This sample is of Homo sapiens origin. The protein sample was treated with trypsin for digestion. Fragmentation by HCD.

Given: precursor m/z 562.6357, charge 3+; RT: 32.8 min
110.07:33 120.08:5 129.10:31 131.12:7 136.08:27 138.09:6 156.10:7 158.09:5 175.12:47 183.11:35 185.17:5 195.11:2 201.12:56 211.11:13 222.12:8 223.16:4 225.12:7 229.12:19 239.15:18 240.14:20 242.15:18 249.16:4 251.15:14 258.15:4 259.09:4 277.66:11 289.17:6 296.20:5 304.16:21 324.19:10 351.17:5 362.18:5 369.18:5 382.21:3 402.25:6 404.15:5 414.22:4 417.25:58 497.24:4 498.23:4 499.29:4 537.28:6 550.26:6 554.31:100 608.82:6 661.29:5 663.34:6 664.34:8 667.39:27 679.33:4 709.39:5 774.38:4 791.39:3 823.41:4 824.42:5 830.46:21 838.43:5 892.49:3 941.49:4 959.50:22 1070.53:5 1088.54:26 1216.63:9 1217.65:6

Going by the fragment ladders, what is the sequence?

Converting the precursor at m/z 562.6357 (3+) to neutral mass gives 1684.885 Da.

From the C-terminus, the y series, with water plus one proton (19.018) as its origin:
y1 175.12: +156.10 = R
y2 304.16: +129.04 = E
y3 417.25: +113.09 = L/I
y4 554.31: +137.06 = H
y5 667.39: +113.08 = L/I
y6 830.46: +163.07 = Y
y7 959.50: +129.04 = E
y8 1088.54: +129.04 = E
y9 1216.63: +128.09 = K
Taking the last y ion from MH+ leaves 469.26 = an open gap

Reading, N- to C-terminus: <gap 469.26>KEEYLHLER (unresolved stretches are given as masses). Any L could be I.

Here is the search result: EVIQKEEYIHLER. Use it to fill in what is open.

Gap 469.26 -> EVIQ (469.254)
Peptide mass: 1684.878 Da (calculated).

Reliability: secure
Assigned peaks: 110.07 = imm. H | 136.08 = imm. Y | 158.09 = y1-NH3 | 175.12 = y1 | 201.12 = a2 | 211.11 = b2-H2O | 223.16 = internal-IH-CO | 229.12 = b2 | 240.14 = internal-KE-H2O | 242.15 = internal-IQ | 251.15 = internal-IH | 258.15 = internal-KE | 259.09 = internal-EE | 277.66 = y4^2 | 304.16 = y2 | 324.19 = b3-H2O | 414.22 = internal-YIH | 417.25 = y3 | 499.29 = internal-IQKE | 537.28 = y4-NH3 | 550.26 = internal-KEEY | 554.31 = y4 | 608.82 = y9^2 | 664.34 = y10-NH3^2 | 667.39 = y5 | 709.39 = b6-H2O | 830.46 = y6 | 838.43 = b7-H2O | 941.49 = y7-H2O | 959.50 = y7 | 1070.53 = y8-H2O | 1088.54 = y8 | 1216.63 = y9